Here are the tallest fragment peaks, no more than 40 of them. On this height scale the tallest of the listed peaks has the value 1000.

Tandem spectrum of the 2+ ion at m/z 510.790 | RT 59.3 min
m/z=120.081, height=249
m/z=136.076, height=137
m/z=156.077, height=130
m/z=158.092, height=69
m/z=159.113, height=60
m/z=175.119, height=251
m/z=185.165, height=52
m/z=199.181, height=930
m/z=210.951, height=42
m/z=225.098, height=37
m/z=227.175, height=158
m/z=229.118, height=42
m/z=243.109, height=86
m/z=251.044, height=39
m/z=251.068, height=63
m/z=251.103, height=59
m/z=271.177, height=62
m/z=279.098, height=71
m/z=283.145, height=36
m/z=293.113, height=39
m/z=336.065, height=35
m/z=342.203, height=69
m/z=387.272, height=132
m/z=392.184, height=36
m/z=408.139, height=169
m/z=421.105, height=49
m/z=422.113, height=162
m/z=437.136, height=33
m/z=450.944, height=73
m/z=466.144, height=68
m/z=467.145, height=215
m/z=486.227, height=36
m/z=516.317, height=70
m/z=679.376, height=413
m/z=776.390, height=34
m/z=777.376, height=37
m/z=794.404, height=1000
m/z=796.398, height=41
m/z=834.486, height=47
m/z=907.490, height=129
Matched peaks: 175.119 y1, 387.272 y3, 516.317 y4, 679.376 y5, 794.404 y6, 907.490 y7, 227.175 b2, 342.203 b3, 158.092 y1-17, 271.177 y2-17, 776.390 y6-18, 777.376 y6-17, 199.181 a2, 229.118 int(ID), 251.103 int(DY-28), 279.098 int(DY), 293.113 int(YE), 392.184 int(IDY), 408.139 int(DYE), 136.076 imm Y
Likeliest peptide: LIDYEVLR
ID confidence: 99%
Elemental formula: C47H77N11O14; Monoisotopic mass: 1019.5651 Da; Explained intensity: 72%; Cleavages seen: 6 of 7; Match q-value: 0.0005; Residues whose order the peaks leave open: V6-L7

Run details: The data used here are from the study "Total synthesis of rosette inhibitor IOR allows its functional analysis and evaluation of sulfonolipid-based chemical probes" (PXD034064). Cleaved with trypsin.